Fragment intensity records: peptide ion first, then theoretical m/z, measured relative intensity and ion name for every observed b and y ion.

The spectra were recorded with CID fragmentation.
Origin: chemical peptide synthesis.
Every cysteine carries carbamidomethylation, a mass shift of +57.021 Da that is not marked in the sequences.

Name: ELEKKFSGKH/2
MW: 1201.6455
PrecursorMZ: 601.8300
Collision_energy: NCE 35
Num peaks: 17
372.177 9 b3
388.221 4 b6 2+
416.245 4 y7 2+
428.225 6 y4
460.248 5 b8 2+
480.767 4 y8 2+
500.271 2 b4
524.295 100 b9 2+
537.309 20 y9 2+
575.294 31 y5
628.366 4 b5
703.389 28 y6
775.435 2 b6
831.484 7 y7
862.467 4 b7
919.488 6 b8
1047.583 68 b9

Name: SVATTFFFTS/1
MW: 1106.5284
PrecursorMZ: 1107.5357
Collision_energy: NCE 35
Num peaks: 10
460.240 5 b5
501.234 3 y4
607.309 16 b6
648.303 26 y5
749.350 18 y6
754.377 47 b7
850.398 29 y7
901.445 100 b8
921.435 32 y8
1002.493 95 b9

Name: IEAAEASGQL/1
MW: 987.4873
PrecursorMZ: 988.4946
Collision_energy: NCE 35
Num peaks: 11
314.171 3 b3
385.208 1 b4
475.251 7 y5
514.251 4 b5
585.288 18 b6
604.294 13 y6
672.320 11 b7
675.331 6 y7
729.341 17 b8
746.368 18 y8
857.400 100 b9

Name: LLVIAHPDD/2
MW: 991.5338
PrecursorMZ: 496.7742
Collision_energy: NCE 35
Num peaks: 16
227.175 47 b2
242.095 6 y4 2+
326.244 22 b3
346.124 7 y3
383.690 12 y7 2+
430.255 5 b8 2+
439.328 13 b4
440.232 5 y8 2+
483.183 9 y4
510.365 2 b5
554.221 20 y5
647.424 7 b6
667.305 35 y6
766.373 100 y7
859.504 2 b8
879.457 2 y8

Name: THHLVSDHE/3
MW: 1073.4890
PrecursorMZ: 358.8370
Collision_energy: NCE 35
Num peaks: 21
148.060 10 y1
188.590 2 b3 2+
239.114 8 b2
244.093 2 y4 2+
245.132 8 b4 2+
285.119 9 y2
293.627 5 y5 2+
294.666 44 b5 2+
338.182 25 b6 2+
350.169 24 y6 2+
376.173 27 b3
395.696 8 b7 2+
400.146 2 y3
418.698 12 y7 2+
464.225 23 b8 2+
487.178 100 y4
489.257 30 b4
586.247 16 y5
588.325 2 b5
699.331 2 y6
790.384 2 b7

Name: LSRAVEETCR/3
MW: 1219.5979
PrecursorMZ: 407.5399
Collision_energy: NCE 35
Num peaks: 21
175.119 22 y1
201.123 8 b2
218.602 11 y3 2+
264.169 30 b5 2+
283.124 8 y4 2+
328.690 54 b6 2+
335.150 35 y2
347.645 11 y5 2+
357.224 5 b3
393.211 32 b7 2+
428.262 5 b4
436.197 84 y3
443.735 5 b8 2+
510.748 27 y8 2+
523.750 3 b9 2+
527.330 51 b5
554.264 100 y9 2+
565.240 100 y4
656.373 24 b6
694.282 35 y5
785.415 8 b7

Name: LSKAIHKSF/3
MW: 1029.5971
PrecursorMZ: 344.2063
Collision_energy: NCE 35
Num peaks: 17
166.086 2 y1
201.123 4 b2
253.118 2 y2
259.640 6 y4 2+
325.703 5 b6 2+
329.218 8 b3
351.700 1 y6 2+
381.213 5 y3
389.750 7 b7 2+
400.255 2 b4
415.748 32 y7 2+
433.266 9 b8 2+
459.264 100 y8 2+
513.340 1 b5
518.272 5 y4
631.356 1 y5
702.393 5 y6

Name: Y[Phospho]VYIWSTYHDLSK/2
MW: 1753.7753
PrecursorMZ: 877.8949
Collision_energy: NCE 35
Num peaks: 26
343.105 20 b2
347.229 4 y3
462.256 8 y4
506.169 41 b3
568.772 6 y9 2+
599.315 9 y5
619.253 18 b4
625.314 5 y10 2+
706.846 36 y11 2+
756.380 1 y12 2+
761.326 3 b11 2+
762.378 14 y6
804.842 4 b12 2+
805.332 21 b5
863.426 23 y7
892.364 1 b6
950.458 60 y8
993.412 2 b7
1136.537 100 y9
1156.475 2 b8
1249.621 25 y10
1293.534 6 b9
1408.561 6 b10
1412.684 3 y11
1521.645 7 b11
1608.677 1 b12

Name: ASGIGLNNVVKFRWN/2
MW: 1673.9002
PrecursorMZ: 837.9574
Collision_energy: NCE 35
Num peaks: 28
319.140 3 y2
329.182 2 b4
386.203 4 b5
475.241 44 y3
499.287 6 b6
588.817 4 y9 2+
613.330 5 b7
622.310 68 y4
645.359 10 y10 2+
673.870 54 y11 2+
678.891 71 b13 2+
727.373 8 b8
730.412 18 y12 2+
750.405 100 y5
758.923 44 y13 2+
771.931 56 b14 2+
802.439 21 y14 2+
826.442 5 b9
849.473 58 y6
925.510 23 b10
948.541 20 y7
1053.605 11 b11
1062.584 24 y8
1176.627 36 y9
1200.674 30 b12
1289.711 7 y10
1346.733 33 y11
1356.775 6 b13

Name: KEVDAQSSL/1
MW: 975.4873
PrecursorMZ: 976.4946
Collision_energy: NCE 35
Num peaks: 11
357.213 20 b3
434.225 9 y4
472.240 84 b4
505.262 3 y5
543.277 37 b5
620.289 4 y6
671.336 100 b6
719.357 19 y7
758.368 66 b7
845.400 98 b8
848.400 9 y8

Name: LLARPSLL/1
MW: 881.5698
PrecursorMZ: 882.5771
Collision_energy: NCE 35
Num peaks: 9
298.213 6 b3
429.271 17 y4
454.314 62 b4
551.366 2 b5
585.372 5 y5
638.398 11 b6
656.409 6 y6
751.482 40 b7
769.493 100 y7